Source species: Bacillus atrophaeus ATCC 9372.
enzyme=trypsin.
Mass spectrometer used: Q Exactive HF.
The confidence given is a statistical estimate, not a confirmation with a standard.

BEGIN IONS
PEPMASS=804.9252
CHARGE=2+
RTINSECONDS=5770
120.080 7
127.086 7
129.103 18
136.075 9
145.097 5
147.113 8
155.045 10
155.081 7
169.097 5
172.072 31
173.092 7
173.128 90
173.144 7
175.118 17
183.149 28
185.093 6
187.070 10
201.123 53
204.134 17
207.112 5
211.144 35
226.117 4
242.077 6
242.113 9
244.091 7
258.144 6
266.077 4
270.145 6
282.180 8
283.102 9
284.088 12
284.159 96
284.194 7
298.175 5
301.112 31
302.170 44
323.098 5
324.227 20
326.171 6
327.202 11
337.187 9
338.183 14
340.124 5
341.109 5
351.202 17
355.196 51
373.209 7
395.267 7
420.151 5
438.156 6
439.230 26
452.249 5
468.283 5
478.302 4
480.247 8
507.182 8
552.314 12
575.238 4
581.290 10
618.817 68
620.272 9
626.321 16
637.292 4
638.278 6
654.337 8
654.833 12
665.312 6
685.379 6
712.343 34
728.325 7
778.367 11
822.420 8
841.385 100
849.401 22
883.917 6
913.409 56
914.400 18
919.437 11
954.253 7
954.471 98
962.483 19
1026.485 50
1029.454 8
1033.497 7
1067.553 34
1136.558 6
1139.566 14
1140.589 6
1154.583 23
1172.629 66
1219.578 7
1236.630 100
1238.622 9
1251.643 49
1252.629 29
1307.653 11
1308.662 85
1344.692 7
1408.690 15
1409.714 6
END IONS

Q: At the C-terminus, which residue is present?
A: Lysine, K.

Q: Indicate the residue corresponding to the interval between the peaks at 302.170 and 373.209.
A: The gap is 71.039, which matches alanine (A), residue mass 71.037.

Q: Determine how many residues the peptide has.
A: It has 15 residues.

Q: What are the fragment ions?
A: y(11) = 1236.630, b(3)-H2O = 284.159, a(2) = 173.128, y(11)(2+) = 618.817, y(11)-CH4SO = 1172.629, y(8) = 913.409, b(2) = 201.123, b(4)-H2O = 355.196, y(9) = 1026.485, b(3) = 302.170, internal PLL = 324.227, y(1)-H2O = 129.103, y(2) = 204.134, y(3) = 351.202, y(13) = 1408.690, y(10) = 1139.566, y(12)(2+) 13C = 654.833, y(7)-CH4SO = 778.367, y(12) = 1307.653, y(5) = 581.290, y(12)(2+) = 654.337, y(1) = 147.113, internal APL = 282.180, y(4) = 480.247, immonium F = 120.080, b(4) = 373.209, y(6) = 728.325, internal APLL = 395.267, internal TAP = 270.145, b(5)-H2O = 452.249

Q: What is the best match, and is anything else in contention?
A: SITAPLLANM(ox)TEFGK
Confidence: fairly high

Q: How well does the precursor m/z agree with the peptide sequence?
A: theoretical_mz=804.9187; error=+8.0 ppm.

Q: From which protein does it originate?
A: Methylisocitrate lyase (BATR1942_10365, A0ABM5LYM6), residues 206 to 220.